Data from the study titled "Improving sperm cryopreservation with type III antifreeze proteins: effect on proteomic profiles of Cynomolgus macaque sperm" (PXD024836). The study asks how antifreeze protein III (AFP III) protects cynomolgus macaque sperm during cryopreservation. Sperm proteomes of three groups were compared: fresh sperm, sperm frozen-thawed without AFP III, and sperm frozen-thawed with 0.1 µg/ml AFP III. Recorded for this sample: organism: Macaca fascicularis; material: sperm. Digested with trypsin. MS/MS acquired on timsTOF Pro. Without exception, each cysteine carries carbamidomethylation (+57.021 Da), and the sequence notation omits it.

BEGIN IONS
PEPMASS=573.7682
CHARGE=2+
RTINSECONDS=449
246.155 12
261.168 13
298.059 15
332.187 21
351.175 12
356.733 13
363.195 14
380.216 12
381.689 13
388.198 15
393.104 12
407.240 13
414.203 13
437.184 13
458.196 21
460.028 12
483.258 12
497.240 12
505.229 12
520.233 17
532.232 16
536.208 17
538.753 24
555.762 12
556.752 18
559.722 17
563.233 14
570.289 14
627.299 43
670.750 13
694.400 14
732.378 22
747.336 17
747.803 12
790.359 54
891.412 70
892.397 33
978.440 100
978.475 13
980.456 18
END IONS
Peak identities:
| m/z | ion |
|---|---|
| 363.20 | y3 +TSR |
| 627.30 | y5 +TY |
| 790.36 | y6 +Y |
| 891.41 | y7 +T |
| 978.44 | y8 +S |
| 520.23 | b5 |
Candidates, best first:
1. APSTYTYTSR (confident)
Elemental formula: C50H75N13O18 | Precursor error: -11.7 ppm | Explained intensity: 37% | Bonds covered: 5 of 9 | Measured neutral mass: 1145.522 Da | Order not shown by the fragments: A1-P2, T6-Y7, T8-R10